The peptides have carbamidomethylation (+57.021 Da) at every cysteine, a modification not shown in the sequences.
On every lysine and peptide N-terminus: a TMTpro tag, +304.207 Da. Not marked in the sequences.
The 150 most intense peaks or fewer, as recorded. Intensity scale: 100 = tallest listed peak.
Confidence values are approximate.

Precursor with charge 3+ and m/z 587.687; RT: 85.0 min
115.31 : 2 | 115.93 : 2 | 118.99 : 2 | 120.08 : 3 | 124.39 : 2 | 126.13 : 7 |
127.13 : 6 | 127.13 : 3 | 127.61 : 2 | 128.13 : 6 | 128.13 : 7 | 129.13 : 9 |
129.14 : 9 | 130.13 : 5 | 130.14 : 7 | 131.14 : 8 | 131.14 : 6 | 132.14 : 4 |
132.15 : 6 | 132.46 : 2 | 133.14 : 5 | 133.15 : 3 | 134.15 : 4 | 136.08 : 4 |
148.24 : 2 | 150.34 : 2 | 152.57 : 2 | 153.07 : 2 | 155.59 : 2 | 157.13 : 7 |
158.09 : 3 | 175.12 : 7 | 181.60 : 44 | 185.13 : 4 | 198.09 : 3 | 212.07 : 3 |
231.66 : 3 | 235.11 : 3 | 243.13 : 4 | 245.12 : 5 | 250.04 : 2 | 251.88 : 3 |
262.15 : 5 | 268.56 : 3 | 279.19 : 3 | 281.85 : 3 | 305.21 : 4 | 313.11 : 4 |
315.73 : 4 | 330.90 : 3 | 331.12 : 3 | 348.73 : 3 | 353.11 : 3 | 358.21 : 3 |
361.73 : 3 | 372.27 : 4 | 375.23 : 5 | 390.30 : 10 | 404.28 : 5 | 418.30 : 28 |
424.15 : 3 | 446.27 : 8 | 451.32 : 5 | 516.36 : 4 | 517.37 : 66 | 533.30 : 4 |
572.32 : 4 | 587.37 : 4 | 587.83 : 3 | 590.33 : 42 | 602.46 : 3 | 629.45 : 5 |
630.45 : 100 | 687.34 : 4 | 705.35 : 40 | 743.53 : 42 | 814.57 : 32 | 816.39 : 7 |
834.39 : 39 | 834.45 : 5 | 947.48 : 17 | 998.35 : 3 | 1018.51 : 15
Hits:
1. LVLLALEDGSALSR	secure
Mods: only the fixed ones | Theoretical neutral mass: 1760.0368 Da | Intensity explained: 80% | Backbone bonds with an ion: 13 of 13 | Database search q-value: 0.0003 | Precursor neutral mass: 1760.039 Da
Labelled peaks:
reporter ion: 126.13
reporter ion: 127.13
reporter ion: 127.13
reporter ion: 128.13
reporter ion: 128.13
reporter ion: 129.13
reporter ion: 129.14
reporter ion: 130.13
reporter ion: 130.14
reporter ion: 131.14
reporter ion: 131.14
reporter ion: 132.14
reporter ion: 132.15
reporter ion: 133.14
reporter ion: 133.15
reporter ion: 134.15
LA-CO internal: 157.13
y1-NH3: 158.09
y1: 175.12
LA internal: 185.13
LE internal: 243.13
y2-NH3: 245.12
y2: 262.15
whole tag: 305.21
DGSA internal: 331.12
y3-NH3: 358.21
y3: 375.23
a1: 390.30
b1: 418.30
y4: 446.27
b2: 517.37
y5: 533.30
y6-H2O: 572.32
y6: 590.33
a3: 602.46
b3: 630.45
y7-H2O: 687.34
y7: 705.35
b4: 743.53
b5: 814.57
y8-H2O: 816.39
y8: 834.39
y9: 947.48
y10: 1018.51

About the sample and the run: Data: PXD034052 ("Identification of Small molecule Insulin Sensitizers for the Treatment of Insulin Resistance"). The sample was prepared from Mus musculus. Sample conditions: multiplex: pooled TMTpro-16plex channels of mixed experimental conditions. Protein digestion was performed with trypsin. Instrument and fragmentation method: Orbitrap Eclipse, HCD.